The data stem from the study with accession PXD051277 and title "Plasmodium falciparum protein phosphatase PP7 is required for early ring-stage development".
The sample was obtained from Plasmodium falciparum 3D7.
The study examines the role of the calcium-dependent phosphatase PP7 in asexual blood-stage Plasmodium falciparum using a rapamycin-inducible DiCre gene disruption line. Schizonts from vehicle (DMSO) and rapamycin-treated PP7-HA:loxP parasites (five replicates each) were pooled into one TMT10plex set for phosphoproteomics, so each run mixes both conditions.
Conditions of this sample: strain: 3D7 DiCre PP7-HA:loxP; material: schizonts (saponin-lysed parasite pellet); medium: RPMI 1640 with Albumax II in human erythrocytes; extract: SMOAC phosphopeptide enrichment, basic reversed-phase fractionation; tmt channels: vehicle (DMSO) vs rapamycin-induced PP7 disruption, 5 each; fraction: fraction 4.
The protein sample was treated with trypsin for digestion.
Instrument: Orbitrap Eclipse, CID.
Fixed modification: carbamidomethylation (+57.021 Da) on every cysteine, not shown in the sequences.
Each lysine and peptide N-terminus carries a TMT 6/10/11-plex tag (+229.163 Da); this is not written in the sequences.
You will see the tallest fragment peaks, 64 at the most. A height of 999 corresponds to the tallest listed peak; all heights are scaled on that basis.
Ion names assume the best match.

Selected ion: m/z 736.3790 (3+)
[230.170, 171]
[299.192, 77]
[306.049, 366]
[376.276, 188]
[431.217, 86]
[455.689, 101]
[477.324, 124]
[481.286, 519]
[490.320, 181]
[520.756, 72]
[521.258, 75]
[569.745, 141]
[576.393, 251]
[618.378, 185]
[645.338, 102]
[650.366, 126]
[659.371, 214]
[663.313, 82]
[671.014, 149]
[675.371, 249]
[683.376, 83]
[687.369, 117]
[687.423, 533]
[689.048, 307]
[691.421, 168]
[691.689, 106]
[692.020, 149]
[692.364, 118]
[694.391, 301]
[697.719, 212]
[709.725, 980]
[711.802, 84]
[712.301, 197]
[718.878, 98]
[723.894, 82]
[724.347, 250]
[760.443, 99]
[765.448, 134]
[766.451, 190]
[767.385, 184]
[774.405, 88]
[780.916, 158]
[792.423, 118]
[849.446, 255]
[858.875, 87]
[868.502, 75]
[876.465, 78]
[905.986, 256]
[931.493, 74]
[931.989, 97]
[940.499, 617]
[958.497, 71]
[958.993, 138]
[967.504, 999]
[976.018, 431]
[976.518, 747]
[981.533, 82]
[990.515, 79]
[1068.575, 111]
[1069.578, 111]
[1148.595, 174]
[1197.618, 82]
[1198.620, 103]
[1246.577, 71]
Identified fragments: 376.276 [y1], 477.324 [y2], 576.393 [y3], 691.421 [y4], 481.286 [y6^2], 659.371 [y9^2], 723.894 [y10^2], 780.916 [y11^2], 849.446 [y12^2], 905.986 [y13^2], 1246.577 [b8], 650.366 [y9-H2O^2], 792.423 [b5-H3PO4], 1148.595 [b8-H3PO4], 767.385 [b11-H3PO4^2], 230.170 [intact tag]
Sequence: S[Phospho]LHNEQVENRDVTK
Confidence: high
Mods: phosphorylation on S1; Formula: C84[13C]8H154N25[15N]2O33P; Monoisotopic mass: 2206.1149 Da; Precursor error: +0.1 ppm; Matched intensity: 24%; Bond coverage: 10 of 13; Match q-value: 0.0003; Taxon: Plasmodium falciparum; Observed mass: 2206.115 Da; Order taken from the database: Q6-E8, N9-R10